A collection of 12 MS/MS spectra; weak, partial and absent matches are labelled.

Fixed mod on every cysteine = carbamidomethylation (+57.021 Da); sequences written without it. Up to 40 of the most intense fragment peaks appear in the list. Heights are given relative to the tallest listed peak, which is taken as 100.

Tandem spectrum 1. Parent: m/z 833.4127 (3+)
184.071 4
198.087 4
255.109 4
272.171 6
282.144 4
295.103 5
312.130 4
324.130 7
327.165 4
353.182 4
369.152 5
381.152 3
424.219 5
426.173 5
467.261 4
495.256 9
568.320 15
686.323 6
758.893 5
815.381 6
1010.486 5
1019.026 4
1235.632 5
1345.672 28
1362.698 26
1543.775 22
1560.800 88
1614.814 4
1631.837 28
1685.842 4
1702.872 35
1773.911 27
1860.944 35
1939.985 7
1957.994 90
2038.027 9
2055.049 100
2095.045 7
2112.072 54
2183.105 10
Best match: GGGGSAGPPSAAAPTPGNQNQRPAQPR
Probability correct: 0.90
Measured neutral mass: 2497.216 Da; Peptide ends: one end was not made by the enzyme
Peak annotations:
m/z 272.17: y(2)
m/z 568.32: y(5)
m/z 1362.70: y(12)
m/z 1560.80: y(14)
m/z 1631.84: y(15)
m/z 1702.87: y(16)
m/z 1773.91: y(17)
m/z 1860.94: y(18)
m/z 1957.99: y(19)
m/z 2055.05: y(20)
m/z 2112.07: y(21)
m/z 2183.11: y(22)
m/z 1345.67: y(12)-17
m/z 1543.78: y(14)-17
m/z 1614.81: y(15)-17
m/z 1685.84: y(16)-17
m/z 1939.99: y(19)-18
m/z 2038.03: y(20)-17
m/z 1019.03: y(20)-18^2
m/z 2095.05: y(21)-17
m/z 369.15: b(6)-18
m/z 426.17: b(7)-18
m/z 282.14: int. PPS
m/z 327.17: int. PSAA
m/z 353.18: int. PPSA
m/z 424.22: int. PPSAA
m/z 495.26: int. PPSAAA

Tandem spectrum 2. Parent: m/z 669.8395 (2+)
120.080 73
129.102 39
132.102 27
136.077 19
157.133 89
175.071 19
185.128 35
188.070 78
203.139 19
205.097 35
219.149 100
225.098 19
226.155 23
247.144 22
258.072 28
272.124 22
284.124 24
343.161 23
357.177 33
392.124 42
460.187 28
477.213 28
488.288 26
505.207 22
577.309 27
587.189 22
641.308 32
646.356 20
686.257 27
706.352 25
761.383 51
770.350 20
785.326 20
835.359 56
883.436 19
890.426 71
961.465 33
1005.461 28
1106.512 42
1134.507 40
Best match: AIGDVIEGPM(ox)LAH
Probability correct: 0.90
Measured neutral mass: 1337.664 Da; Peptide ends: one end was not made by the enzyme
Peak annotations:
m/z 641.31: y(6)
m/z 770.35: y(7)
m/z 883.44: y(8)
m/z 185.13: b(2)
m/z 357.18: b(4)
m/z 577.31: y(6)-64
m/z 706.35: y(7)-64
m/z 157.13: a(2)

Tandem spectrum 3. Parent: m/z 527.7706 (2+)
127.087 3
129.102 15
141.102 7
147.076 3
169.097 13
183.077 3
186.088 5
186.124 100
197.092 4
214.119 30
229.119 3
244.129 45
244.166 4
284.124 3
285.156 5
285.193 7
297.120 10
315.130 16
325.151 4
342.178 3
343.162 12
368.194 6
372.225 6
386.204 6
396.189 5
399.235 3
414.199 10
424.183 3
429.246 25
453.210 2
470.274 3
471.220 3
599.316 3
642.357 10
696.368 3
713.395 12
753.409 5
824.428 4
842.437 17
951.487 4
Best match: ATEHIVCPK
Probability correct: 0.35
Measured neutral mass: 1053.527 Da
Peak annotations:
m/z 244.17: y(2)
m/z 753.41: y(6)
m/z 129.10: y(1)-18
m/z 599.32: y(5)-17
m/z 284.12: b(3)-18

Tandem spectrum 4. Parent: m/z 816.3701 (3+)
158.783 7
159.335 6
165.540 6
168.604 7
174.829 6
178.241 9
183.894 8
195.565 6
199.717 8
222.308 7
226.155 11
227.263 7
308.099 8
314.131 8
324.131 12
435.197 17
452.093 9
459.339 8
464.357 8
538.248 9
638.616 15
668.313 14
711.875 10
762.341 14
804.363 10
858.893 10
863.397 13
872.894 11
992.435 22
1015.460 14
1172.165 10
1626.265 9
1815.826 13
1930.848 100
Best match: YRDPTETEKEETGAHADVAEAQ
Probability correct: 0.90
Measured neutral mass: 2446.088 Da; Peptide ends: one end was not made by the enzyme
Peak annotations:
m/z 435.20: b(3)
m/z 762.34: b(6)
m/z 863.40: b(7)
m/z 992.44: b(8)
m/z 804.36: b(14)^2
m/z 872.89: b(15)^2
m/z 1815.83: b(16)
m/z 1930.85: b(17)
m/z 1015.46: b(18)^2
m/z 324.13: int. HAD

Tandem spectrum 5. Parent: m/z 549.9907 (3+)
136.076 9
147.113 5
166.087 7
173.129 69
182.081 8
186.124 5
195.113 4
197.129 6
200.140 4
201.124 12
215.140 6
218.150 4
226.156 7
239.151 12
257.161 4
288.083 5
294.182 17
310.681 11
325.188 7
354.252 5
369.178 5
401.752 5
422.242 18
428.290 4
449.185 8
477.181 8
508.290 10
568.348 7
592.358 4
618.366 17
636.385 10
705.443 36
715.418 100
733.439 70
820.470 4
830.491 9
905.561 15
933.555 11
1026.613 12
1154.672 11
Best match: SLPKKEHIPPVQKF
Probability correct: 0.99
Measured neutral mass: 1646.950 Da; Peptide ends: one end was not made by the enzyme
Peak annotations:
m/z 166.09: y(1)
m/z 294.18: y(2)
m/z 422.24: y(3)
m/z 618.37: y(5)
m/z 715.42: y(6)
m/z 201.12: b(2)
m/z 820.47: b(7)
m/z 933.56: b(8)
m/z 733.44: b(13)-17^2
m/z 173.13: a(2)
m/z 905.56: a(8)
m/z 195.11: int. PP
m/z 197.13: int. PV
m/z 226.16: int. PK
m/z 257.16: int. QK
m/z 325.19: int. PVQ
m/z 354.25: int. PKK
m/z 508.29: int. KEHI

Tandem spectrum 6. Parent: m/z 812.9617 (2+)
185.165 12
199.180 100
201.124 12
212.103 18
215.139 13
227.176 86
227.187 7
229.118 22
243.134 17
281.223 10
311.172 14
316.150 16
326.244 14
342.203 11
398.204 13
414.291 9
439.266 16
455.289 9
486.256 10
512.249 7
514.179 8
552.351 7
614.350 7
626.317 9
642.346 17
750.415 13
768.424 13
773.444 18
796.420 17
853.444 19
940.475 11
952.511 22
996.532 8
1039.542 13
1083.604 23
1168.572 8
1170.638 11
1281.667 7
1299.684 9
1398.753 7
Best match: LIVESPNVKLEDGVL
Probability correct: 0.90
Measured neutral mass: 1623.909 Da; Peptide ends: one end was not made by the enzyme
Peak annotations:
m/z 773.44: y(7)
m/z 1083.60: y(10)
m/z 1170.64: y(11)
m/z 1299.68: y(12)
m/z 1398.75: y(13)
m/z 227.18: b(2)
m/z 326.24: b(3)
m/z 455.29: b(4)
m/z 1281.67: y(12)-18
m/z 199.18: a(2)
m/z 201.12: int. VE-28
m/z 212.10: int. PN
m/z 215.14: int. LE-28
m/z 229.12: int. VE
m/z 243.13: int. LE
m/z 311.17: int. PNV
m/z 316.15: int. VES
m/z 342.20: int. IVE
m/z 398.20: int. SPNV
m/z 439.27: int. PNVK
m/z 486.26: int. KLED
m/z 552.35: int. PNVKL

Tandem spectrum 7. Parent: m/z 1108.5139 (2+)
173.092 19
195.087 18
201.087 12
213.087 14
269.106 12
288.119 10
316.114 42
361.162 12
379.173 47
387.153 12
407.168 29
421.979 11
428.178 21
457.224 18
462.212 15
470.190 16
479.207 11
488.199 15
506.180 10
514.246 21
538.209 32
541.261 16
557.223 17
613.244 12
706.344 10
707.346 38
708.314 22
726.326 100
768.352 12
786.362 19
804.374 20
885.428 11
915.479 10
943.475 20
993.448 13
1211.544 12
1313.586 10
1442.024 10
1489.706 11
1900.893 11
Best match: AEDATSKTVTAEEGVPDGHMGL with an M+1 precursor
Probability correct: 0.90
Measured neutral mass: 2215.013 Da (M+1 peak)
Peak annotations:
m/z 457.22: y(4)
m/z 514.25: y(5)
m/z 726.33: y(7)
m/z 1211.54: y(12)
m/z 201.09: b(2)
m/z 316.11: b(3)
m/z 387.15: b(4)
m/z 488.20: b(5)
m/z 804.37: b(8)
m/z 1489.71: b(15)
m/z 708.31: y(7)-18
m/z 993.45: y(10)-18
m/z 470.19: b(5)-18
m/z 557.22: b(6)-18
m/z 786.36: b(8)-18
m/z 885.43: b(9)-18
m/z 173.09: a(2)
m/z 288.12: a(3)
m/z 195.09: int. GH
m/z 213.09: int. PD
m/z 269.11: int. HM
m/z 407.17: int. PDGH
m/z 538.21: int. PDGHM

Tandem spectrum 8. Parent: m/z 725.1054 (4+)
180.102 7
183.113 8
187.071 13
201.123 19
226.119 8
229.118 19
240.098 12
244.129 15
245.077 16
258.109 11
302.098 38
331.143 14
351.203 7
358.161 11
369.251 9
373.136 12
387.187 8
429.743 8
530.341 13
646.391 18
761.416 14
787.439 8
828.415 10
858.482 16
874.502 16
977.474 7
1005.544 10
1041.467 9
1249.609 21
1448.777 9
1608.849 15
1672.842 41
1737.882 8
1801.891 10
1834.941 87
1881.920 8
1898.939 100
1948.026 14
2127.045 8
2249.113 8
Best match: LDEQVGEDLPEPVRAEM(ox)DAQEKRVQ
Probability correct: 0.90
Measured neutral mass: 2896.392 Da; Peptide ends: one end was not made by the enzyme
Peak annotations:
m/z 530.34: y(4)
m/z 787.44: y(6)
m/z 858.48: y(7)
m/z 429.74: y(7)^2
m/z 1672.84: y(14)
m/z 1801.89: y(15)
m/z 1898.94: y(16)
m/z 2127.05: y(18)
m/z 229.12: b(2)
m/z 358.16: b(3)
m/z 1608.85: y(14)-64
m/z 828.42: y(14)-17^2
m/z 1737.88: y(15)-64
m/z 1834.94: y(16)-64
m/z 1881.92: y(16)-17
m/z 1948.03: y(17)-64
m/z 2249.11: y(20)-64
m/z 201.12: a(2)
m/z 302.10: int. GED
m/z 373.14: int. DEQ

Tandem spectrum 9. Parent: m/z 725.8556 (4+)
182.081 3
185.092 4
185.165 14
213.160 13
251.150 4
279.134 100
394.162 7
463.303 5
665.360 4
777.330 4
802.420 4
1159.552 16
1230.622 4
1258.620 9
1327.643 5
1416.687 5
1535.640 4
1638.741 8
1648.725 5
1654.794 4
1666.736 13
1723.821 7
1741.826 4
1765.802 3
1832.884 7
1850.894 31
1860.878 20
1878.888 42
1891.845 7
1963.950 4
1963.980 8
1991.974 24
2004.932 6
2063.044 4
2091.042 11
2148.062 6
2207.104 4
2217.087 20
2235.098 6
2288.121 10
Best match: LVIHSDHEGGNVSAHTSHLVGSALSDPY with an M+1 precursor
Probability correct: 0.99
Measured neutral mass: 2899.393 Da (M+1 peak)
Peak annotations:
m/z 182.08: y(1)
m/z 279.13: y(2)
m/z 394.16: y(3)
m/z 213.16: b(2)
m/z 463.30: b(4)
m/z 665.36: b(6)
m/z 802.42: b(7)
m/z 1159.55: b(11)
m/z 1258.62: b(12)
m/z 1416.69: b(14)
m/z 1654.79: b(16)
m/z 1741.83: b(17)
m/z 1878.89: b(18)
m/z 1991.97: b(19)
m/z 2091.04: b(20)
m/z 2148.06: b(21)
m/z 2235.10: b(22)
m/z 1327.64: b(13)-18
m/z 1723.82: b(17)-18
m/z 1860.88: b(18)-18
m/z 2217.09: b(22)-18
m/z 2288.12: b(23)-18
m/z 185.17: a(2)
m/z 1230.62: a(12)
m/z 1850.89: a(18)
m/z 1963.98: a(19)
m/z 2063.04: a(20)
m/z 2207.10: a(22)
m/z 251.15: int. IH

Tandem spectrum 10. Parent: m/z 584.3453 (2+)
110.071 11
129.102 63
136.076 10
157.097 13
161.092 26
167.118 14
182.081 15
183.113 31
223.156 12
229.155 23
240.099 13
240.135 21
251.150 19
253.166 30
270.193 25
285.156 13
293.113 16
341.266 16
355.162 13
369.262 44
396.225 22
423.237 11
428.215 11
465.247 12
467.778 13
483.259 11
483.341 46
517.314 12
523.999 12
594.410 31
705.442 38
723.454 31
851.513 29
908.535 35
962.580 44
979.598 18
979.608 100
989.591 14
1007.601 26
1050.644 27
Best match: IRVPKEQGVAA
Probability correct: 0.99
Measured neutral mass: 1166.676 Da; Peptide ends: one end was not made by the enzyme
Peak annotations:
m/z 161.09: y(2)
m/z 270.19: b(2)
m/z 369.26: b(3)
m/z 594.41: b(5)
m/z 723.45: b(6)
m/z 851.51: b(7)
m/z 908.54: b(8)
m/z 1007.60: b(9)
m/z 428.22: y(5)-17
m/z 253.17: b(2)-17
m/z 705.44: b(6)-18
m/z 989.59: b(9)-18
m/z 341.27: a(3)
m/z 979.61: a(9)
m/z 285.16: int. QGV
m/z 483.26: int. PKEQ

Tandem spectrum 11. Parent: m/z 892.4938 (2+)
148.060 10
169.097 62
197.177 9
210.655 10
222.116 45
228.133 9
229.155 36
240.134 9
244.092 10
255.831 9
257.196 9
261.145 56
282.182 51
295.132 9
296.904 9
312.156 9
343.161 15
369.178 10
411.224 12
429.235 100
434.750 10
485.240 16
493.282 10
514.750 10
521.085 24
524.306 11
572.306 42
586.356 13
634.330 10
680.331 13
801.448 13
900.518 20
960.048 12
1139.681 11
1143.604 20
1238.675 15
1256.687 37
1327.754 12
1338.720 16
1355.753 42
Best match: SEKKISQVQDIVPALE
Probability correct: 0.99
Measured neutral mass: 1782.973 Da; Peptide ends: one end was not made by the enzyme
Peak annotations:
m/z 148.06: y(1)
m/z 261.15: y(2)
m/z 429.24: y(4)
m/z 586.36: b(5)
m/z 801.45: b(7)
m/z 900.52: b(8)
m/z 1143.60: b(10)
m/z 572.31: b(10)^2
m/z 1256.69: b(11)
m/z 1355.75: b(12)
m/z 411.22: y(4)-18
m/z 1238.68: b(11)-18
m/z 1338.72: b(12)-17
m/z 1327.75: a(12)
m/z 169.10: int. PA
m/z 228.13: int. QV
m/z 244.09: int. QD
m/z 257.20: int. KK
m/z 282.18: int. PAL
m/z 343.16: int. VQD

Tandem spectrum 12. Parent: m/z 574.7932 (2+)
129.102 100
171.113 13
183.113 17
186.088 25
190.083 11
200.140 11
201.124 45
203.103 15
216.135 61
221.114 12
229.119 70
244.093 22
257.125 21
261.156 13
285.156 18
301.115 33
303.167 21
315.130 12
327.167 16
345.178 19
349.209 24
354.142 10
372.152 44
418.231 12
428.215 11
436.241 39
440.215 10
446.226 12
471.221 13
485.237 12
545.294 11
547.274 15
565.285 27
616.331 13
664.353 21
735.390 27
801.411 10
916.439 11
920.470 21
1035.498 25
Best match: IDGQAVESKTT
Probability correct: 0.99
Measured neutral mass: 1147.572 Da; Peptide ends: one end was not made by the enzyme
Peak annotations:
m/z 221.11: y(2)
m/z 349.21: y(3)
m/z 436.24: y(4)
m/z 565.29: y(5)
m/z 664.35: y(6)
m/z 735.39: y(7)
m/z 920.47: y(9)
m/z 1035.50: y(10)
m/z 229.12: b(2)
m/z 485.24: b(5)
m/z 203.10: y(2)-18
m/z 418.23: y(4)-18
m/z 547.27: y(5)-18
m/z 201.12: a(2)
m/z 257.13: int. GQA
m/z 301.12: int. DGQ
m/z 327.17: int. ESK-18
m/z 345.18: int. ESK
m/z 372.15: int. DGQA
m/z 428.22: int. QAVE
m/z 446.23: int. ESKT

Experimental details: Species: Caenorhabditis elegans. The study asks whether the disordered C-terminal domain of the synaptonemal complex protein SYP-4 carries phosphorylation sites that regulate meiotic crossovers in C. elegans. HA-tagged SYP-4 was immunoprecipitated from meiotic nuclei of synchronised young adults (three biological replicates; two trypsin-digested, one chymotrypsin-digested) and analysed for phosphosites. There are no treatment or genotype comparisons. Peptides were generated by digestion with chymotrypsin.